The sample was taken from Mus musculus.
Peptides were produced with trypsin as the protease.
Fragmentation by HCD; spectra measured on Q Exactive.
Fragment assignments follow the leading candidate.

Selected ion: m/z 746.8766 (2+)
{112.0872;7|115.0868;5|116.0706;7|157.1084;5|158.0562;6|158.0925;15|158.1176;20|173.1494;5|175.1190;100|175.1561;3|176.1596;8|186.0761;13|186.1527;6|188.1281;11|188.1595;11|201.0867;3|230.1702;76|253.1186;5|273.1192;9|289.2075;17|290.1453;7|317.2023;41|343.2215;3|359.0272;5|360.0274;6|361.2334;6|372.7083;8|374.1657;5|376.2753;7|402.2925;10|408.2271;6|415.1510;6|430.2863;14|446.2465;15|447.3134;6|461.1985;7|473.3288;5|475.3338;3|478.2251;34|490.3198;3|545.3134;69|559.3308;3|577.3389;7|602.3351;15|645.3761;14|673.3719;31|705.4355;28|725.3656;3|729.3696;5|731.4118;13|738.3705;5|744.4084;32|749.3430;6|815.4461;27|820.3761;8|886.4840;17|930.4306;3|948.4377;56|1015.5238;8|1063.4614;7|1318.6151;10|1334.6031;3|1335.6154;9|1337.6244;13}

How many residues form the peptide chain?
It has 13 residues.

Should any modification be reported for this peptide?
Yes, specifically a TMT 6/10/11-plex tag on the N-terminus.

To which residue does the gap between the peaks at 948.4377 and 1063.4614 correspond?
They sit 115.0237 apart, and that matches aspartate (D) (residue mass 115.0269).

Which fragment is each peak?
  175.1190 y_1
  230.1702 intact tag
  545.3134 b_3
  948.4377 y_10
  317.2023 b_1
  478.2251 y_4
  744.4084 b_6
  673.3719 b_5
  815.4461 b_7
  886.4840 b_8
  289.2075 a_1
  602.3351 b_4
  158.0925 y_1-NH3
  645.3761 a_5
  430.2863 b_2
  402.2925 a_2
  273.1192 y_2-NH3
  820.3761 y_8
  1015.5238 b_9
  112.0872 imm R-NH3
  290.1453 y_2
  1063.4614 y_11
  461.1985 y_4-NH3
  749.3430 y_7
  157.1084 y_1-H2O
  374.1657 y_3-NH3
  930.4306 y_10-H2O
  201.0867 internal-AE

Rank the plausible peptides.
  [TMT6plex]-SLDGAAAAESTDR (0.99)

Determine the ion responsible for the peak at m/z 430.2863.
m/z 430.2863 = b_2; the first 2 residues (SL), charge 1+.

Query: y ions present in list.
y1, y2, y4, y7, y8, y10 and y11.